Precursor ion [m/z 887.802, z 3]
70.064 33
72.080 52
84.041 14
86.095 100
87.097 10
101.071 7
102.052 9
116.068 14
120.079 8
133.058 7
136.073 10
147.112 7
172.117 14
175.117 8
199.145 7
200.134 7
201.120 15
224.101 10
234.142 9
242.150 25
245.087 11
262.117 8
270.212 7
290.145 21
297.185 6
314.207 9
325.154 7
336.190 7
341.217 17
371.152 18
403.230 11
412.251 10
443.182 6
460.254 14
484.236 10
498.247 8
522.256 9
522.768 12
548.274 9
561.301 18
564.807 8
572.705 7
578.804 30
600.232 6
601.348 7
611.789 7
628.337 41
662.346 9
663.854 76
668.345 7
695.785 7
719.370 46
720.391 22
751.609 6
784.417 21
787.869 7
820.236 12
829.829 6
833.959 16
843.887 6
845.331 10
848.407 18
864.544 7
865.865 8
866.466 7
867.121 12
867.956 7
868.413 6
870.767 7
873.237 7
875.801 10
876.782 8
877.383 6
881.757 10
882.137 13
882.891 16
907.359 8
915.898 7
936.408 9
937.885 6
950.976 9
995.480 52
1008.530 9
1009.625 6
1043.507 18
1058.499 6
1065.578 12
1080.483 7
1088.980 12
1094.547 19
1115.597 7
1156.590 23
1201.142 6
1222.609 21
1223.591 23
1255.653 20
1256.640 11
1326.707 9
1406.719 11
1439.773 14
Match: RGQVLESSEGIVAIQVFEGTTGIDR [0.99]
Modified residues: none | Intensity explained: 56% | Residues whose order the peaks leave open: R1-G10
Ion assignments: imm V = 72.080, imm L/I = 86.095, imm L/I isotope = 87.097, imm Q = 101.071, imm F = 120.079, y1 = 175.117, internal IQ = 242.150, y2 = 290.145, internal QVL = 341.217, y3 = 403.230, y4 = 460.254, y9++ = 498.247, b10++ = 522.256, y5 = 561.301, b11++ = 578.804, b12++ = 628.337, y6 = 662.346, b13++ = 663.854, y12++ = 668.345, y7 = 719.370, b14++ = 720.391, b15++ = 784.417, b16++ = 833.959, y8 = 848.407, precursor-NH3+++ = 882.137, y9 = 995.480, b10 = 1043.507, y10 = 1094.547, b11 = 1156.590, y11 = 1222.609, b12 = 1255.653, b13 = 1326.707, y13 = 1406.719, b14 = 1439.773

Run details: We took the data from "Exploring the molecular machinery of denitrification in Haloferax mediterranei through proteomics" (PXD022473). The sample was obtained from Haloferax mediterranei ATCC 33500. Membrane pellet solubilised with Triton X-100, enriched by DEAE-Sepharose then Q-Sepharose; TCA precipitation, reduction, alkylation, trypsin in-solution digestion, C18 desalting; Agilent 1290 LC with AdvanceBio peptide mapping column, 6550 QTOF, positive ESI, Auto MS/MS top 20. The sample: strain: R-4 (ATCC 33500); material: membrane fraction (detergent micelles); genotype: wild type; treatment: anaerobic with 50 mM nitrate (denitrifying); time: 6 days anaerobic incubation; medium: 20% salt water with 0.5% yeast extract; extract: Triton X-100 solubilised membrane proteins; method: reversed-phase peptide LC, positive ESI QTOF, Auto MS/MS. Proteins were proteolysed with trypsin. Spectra were acquired by CID fragmentation.